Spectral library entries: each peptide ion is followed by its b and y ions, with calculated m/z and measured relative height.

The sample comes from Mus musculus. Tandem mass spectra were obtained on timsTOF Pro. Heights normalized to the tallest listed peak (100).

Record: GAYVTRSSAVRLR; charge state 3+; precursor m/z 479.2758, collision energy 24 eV
#1 Mz 391.1976 Int 58 (b4)
#2 Mz 523.3149 Int 97 (y9^2)
#3 Mz 543.3726 Int 53 (y4)
#4 Mz 572.8491 Int 57 (y10^2)
#5 Mz 574.8122 Int 74 (b11^2)
#6 Mz 631.3542 Int 100 (b12^2)
#7 Mz 654.3807 Int 96 (y11^2)
#8 Mz 788.4737 Int 11 (y7)
#9 Mz 822.4105 Int 23 (b8)

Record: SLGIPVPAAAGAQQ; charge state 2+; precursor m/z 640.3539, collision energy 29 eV
#1 Mz 371.2289 Int 52 (b4)
#2 Mz 403.1936 Int 32 (y4)
#3 Mz 468.2816 Int 28 (b5)
#4 Mz 474.2307 Int 30 (y5)
#5 Mz 545.2678 Int 48 (y6)
#6 Mz 567.3501 Int 68 (b6)
#7 Mz 616.3049 Int 35 (y7)
#8 Mz 664.4028 Int 19 (b7)
#9 Mz 713.3577 Int 100 (y8)
#10 Mz 735.4399 Int 27 (b8)
#11 Mz 806.4771 Int 28 (b9)
#12 Mz 812.4261 Int 17 (y9)
#13 Mz 877.5142 Int 47 (b10)
#14 Mz 909.4789 Int 87 (y10)
#15 Mz 934.5356 Int 28 (b11)
#16 Mz 1005.5728 Int 26 (b12)
#17 Mz 1079.5844 Int 42 (y12)

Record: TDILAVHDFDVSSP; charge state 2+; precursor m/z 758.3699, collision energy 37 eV
#1 Mz 330.1660 Int 39 (b3)
#2 Mz 443.2500 Int 73 (b4)
#3 Mz 514.2872 Int 56 (b5)
#4 Mz 613.3555 Int 37 (b6)
#5 Mz 750.4145 Int 58 (b7)
#6 Mz 865.4414 Int 81 (b8)
#7 Mz 903.3843 Int 43 (y8)
#8 Mz 1012.5098 Int 55 (b9)
#9 Mz 1073.4899 Int 100 (y10)

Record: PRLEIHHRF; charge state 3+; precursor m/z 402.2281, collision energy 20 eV
#1 Mz 298.6562 Int 19 (y4^2)
#2 Mz 322.1874 Int 29 (y2)
#3 Mz 355.1983 Int 32 (y5^2)
#4 Mz 367.2452 Int 10 (b3)
#5 Mz 373.7190 Int 36 (b6^2)
#6 Mz 419.7196 Int 20 (y6^2)
#7 Mz 442.2485 Int 12 (b7^2)
#8 Mz 459.2463 Int 100 (y3)
#9 Mz 476.2616 Int 12 (y7^2)
#10 Mz 496.2878 Int 90 (b4)
#11 Mz 520.2991 Int 4 (b8^2)
#12 Mz 554.3121 Int 9 (y8^2)
#13 Mz 596.3052 Int 32 (y4)
#14 Mz 609.3719 Int 59 (b5)
#15 Mz 709.3893 Int 12 (y5)
#16 Mz 746.4308 Int 26 (b6)
#17 Mz 838.4318 Int 10 (y6)
#18 Mz 883.4897 Int 5 (b7)
#19 Mz 951.5159 Int 4 (y7)

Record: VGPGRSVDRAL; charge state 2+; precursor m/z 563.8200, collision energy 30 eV
#1 Mz 359.2401 Int 33 (y3)
#2 Mz 467.2725 Int 93 (b5)
#3 Mz 554.3045 Int 31 (b6)
#4 Mz 573.3355 Int 19 (y5)
#5 Mz 653.3729 Int 89 (b7)
#6 Mz 660.3675 Int 100 (y6)
#7 Mz 768.3999 Int 50 (b8)

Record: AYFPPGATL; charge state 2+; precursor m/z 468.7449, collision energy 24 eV
#1 Mz 382.1761 Int 44 (b3)
#2 Mz 458.2609 Int 71 (y5)
#3 Mz 479.2289 Int 60 (b4)
#4 Mz 555.3137 Int 100 (y6)
#5 Mz 633.3031 Int 93 (b6)
#6 Mz 702.3821 Int 51 (y7)
#7 Mz 704.3402 Int 57 (b7)
#8 Mz 805.3879 Int 41 (b8)

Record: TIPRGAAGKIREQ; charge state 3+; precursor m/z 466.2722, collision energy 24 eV
#1 Mz 337.2032 Int 4 (y5^2)
#2 Mz 426.7561 Int 7 (b9^2)
#3 Mz 432.2201 Int 5 (y3)
#4 Mz 483.2982 Int 6 (b10^2)
#5 Mz 543.3123 Int 5 (y10^2)
#6 Mz 545.3042 Int 12 (y4)
#7 Mz 561.3488 Int 7 (b11^2)
#8 Mz 591.8387 Int 100 (y11^2)
#9 Mz 596.3515 Int 2 (b6)
#10 Mz 625.8701 Int 7 (b12^2)
#11 Mz 648.3807 Int 13 (y12^2)
#12 Mz 667.3886 Int 5 (b7)
#13 Mz 673.3992 Int 4 (y5)
#14 Mz 724.4100 Int 9 (b8)
#15 Mz 730.4206 Int 9 (y6)
#16 Mz 801.4577 Int 6 (y7)
#17 Mz 852.5050 Int 2 (b9)
#18 Mz 872.4948 Int 5 (y8)
#19 Mz 929.5163 Int 4 (y9)

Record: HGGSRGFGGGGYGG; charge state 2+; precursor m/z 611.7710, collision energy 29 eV
#1 Mz 296.1241 Int 28 (y3)
#2 Mz 339.1411 Int 33 (b4)
#3 Mz 353.1456 Int 19 (y4)
#4 Mz 410.1670 Int 6 (y5)
#5 Mz 467.1885 Int 20 (y6)
#6 Mz 495.2422 Int 33 (b5)
#7 Mz 524.2100 Int 12 (y7)
#8 Mz 552.2637 Int 30 (b6)
#9 Mz 699.3322 Int 57 (b7)
#10 Mz 728.2998 Int 34 (y9)
#11 Mz 756.3536 Int 35 (b8)
#12 Mz 813.3751 Int 5 (b9)
#13 Mz 870.3965 Int 29 (b10)
#14 Mz 884.4009 Int 26 (y10)
#15 Mz 927.4180 Int 37 (b11)
#16 Mz 971.4330 Int 22 (y11)
#17 Mz 1028.4545 Int 50 (y12)
#18 Mz 1085.4760 Int 100 (y13)
#19 Mz 1090.4813 Int 34 (b12)

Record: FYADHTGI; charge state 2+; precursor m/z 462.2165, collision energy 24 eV
#1 Mz 311.1390 Int 18 (b2)
#2 Mz 382.1761 Int 12 (b3)
#3 Mz 427.2299 Int 24 (y4)
#4 Mz 542.2569 Int 33 (y5)
#5 Mz 613.2940 Int 100 (y6)
#6 Mz 634.2620 Int 14 (b5)
#7 Mz 735.3097 Int 17 (b6)
#8 Mz 776.3574 Int 39 (y7)
#9 Mz 792.3311 Int 3 (b7)

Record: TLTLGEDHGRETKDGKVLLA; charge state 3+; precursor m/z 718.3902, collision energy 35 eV
#1 Mz 316.1867 Int 62 (b3)
#2 Mz 316.2231 Int 60 (y3)
#3 Mz 540.7753 Int 52 (b10^2)
#4 Mz 600.4079 Int 33 (y6)
#5 Mz 615.3348 Int 22 (b6)
#6 Mz 712.4044 Int 91 (y13^2)
#7 Mz 715.4349 Int 34 (y7)
#8 Mz 719.8679 Int 92 (b13^2)
#9 Mz 730.3618 Int 44 (b7)
#10 Mz 769.9179 Int 71 (y14^2)
#11 Mz 834.4392 Int 45 (y15^2)
#12 Mz 843.5298 Int 80 (y8)
#13 Mz 862.9500 Int 100 (y16^2)
#14 Mz 869.9396 Int 55 (b16^2)
#15 Mz 919.4738 Int 59 (b17^2)
#16 Mz 919.4919 Int 36 (y17^2)
#17 Mz 970.0158 Int 88 (y18^2)
#18 Mz 976.0158 Int 72 (b18^2)

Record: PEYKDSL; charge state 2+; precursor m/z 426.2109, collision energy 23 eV
#1 Mz 334.1609 Int 33 (y3)
#2 Mz 390.1660 Int 48 (b3)
#3 Mz 462.2558 Int 52 (y4)
#4 Mz 518.2609 Int 23 (b4)
#5 Mz 625.3192 Int 78 (y5)
#6 Mz 633.2878 Int 53 (b5)
#7 Mz 720.3199 Int 36 (b6)
#8 Mz 754.3618 Int 100 (y6)

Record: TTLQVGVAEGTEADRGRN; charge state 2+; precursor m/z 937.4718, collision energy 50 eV
#1 Mz 346.1833 Int 48 (y3)
#2 Mz 444.2453 Int 63 (b4)
#3 Mz 502.2845 Int 52 (y4)
#4 Mz 543.3137 Int 47 (b5)
#5 Mz 600.3351 Int 100 (b6)
#6 Mz 688.3485 Int 44 (y6)
#7 Mz 699.4036 Int 48 (b7)
#8 Mz 770.4407 Int 23 (b8)
#9 Mz 817.3911 Int 25 (y7)
#10 Mz 899.4833 Int 9 (b9)
#11 Mz 975.4603 Int 19 (y9)
#12 Mz 1057.5524 Int 46 (b11)
#13 Mz 1104.5028 Int 23 (y10)

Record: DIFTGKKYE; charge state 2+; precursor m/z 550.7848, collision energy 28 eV
#1 Mz 311.1237 Int 49 (y2)
#2 Mz 376.1867 Int 57 (b3)
#3 Mz 439.2187 Int 100 (y3)
#4 Mz 477.2344 Int 69 (b4)
#5 Mz 567.3137 Int 72 (y4)
#6 Mz 624.3351 Int 90 (y5)
#7 Mz 725.3828 Int 95 (y6)
#8 Mz 790.4457 Int 69 (b7)
#9 Mz 872.4512 Int 68 (y7)
#10 Mz 953.5091 Int 29 (b8)